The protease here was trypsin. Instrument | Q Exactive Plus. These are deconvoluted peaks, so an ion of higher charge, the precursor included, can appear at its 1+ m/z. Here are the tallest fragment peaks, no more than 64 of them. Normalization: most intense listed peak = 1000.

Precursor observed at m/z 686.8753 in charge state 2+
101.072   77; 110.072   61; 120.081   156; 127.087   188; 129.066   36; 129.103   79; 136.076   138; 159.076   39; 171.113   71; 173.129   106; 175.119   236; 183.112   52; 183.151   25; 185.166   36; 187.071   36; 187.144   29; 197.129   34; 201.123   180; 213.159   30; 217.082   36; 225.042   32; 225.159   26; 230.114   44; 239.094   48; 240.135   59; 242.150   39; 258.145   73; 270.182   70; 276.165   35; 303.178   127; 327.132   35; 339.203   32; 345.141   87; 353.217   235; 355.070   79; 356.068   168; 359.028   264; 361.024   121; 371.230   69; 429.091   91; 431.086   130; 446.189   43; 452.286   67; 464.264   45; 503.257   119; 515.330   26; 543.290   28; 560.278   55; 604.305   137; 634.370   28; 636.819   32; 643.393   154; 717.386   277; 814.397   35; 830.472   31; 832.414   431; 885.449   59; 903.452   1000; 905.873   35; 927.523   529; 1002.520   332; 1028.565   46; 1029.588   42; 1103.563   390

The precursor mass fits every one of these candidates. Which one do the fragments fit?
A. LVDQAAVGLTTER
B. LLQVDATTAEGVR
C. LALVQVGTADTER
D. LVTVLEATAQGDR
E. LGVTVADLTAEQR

Answer: E
Matches (b and y ions) = 2 for A, 1 for B, 1 for C, 2 for D and 12 for E.

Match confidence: 0.99
Fragment assignments: y8 (903.45) | y7 (832.41) | y10 (1103.56) | y9 (1002.52) | y6 (717.39) | y1 (175.12) | b4-H2O (353.22) | int VT (201.12) | y5 (604.31) | y2 (303.18) | y4 (503.26) | int VT-CO (173.13) | imm. Q (101.07) | int GVT (258.15) | b2 (171.11) | b3 (270.18) | b4 (371.23) | b5-H2O (452.29) | y8-H2O (885.45) | int GVT-H2O (240.14) | int VT-H2O (183.11) | int AD-CO (159.08) | int AD (187.07) | y7-H2O (814.40)